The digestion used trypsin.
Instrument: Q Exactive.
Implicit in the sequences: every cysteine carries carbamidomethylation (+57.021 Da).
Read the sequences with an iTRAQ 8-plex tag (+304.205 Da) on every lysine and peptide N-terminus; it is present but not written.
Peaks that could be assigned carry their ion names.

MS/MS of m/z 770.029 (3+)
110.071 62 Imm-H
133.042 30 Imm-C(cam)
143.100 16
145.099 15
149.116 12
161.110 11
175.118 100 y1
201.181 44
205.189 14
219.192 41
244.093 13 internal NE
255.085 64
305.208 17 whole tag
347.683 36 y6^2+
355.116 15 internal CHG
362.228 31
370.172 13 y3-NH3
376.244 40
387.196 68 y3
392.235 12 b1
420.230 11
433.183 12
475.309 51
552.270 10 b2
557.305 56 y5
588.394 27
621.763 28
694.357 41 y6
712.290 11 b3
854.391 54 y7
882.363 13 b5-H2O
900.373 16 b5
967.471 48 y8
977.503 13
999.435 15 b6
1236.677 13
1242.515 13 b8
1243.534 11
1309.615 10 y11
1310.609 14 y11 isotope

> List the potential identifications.
1. SCCTSVNEVICHGIPDR	0.99

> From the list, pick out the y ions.
y1, y3, y5, y6, y7, y8 and y11.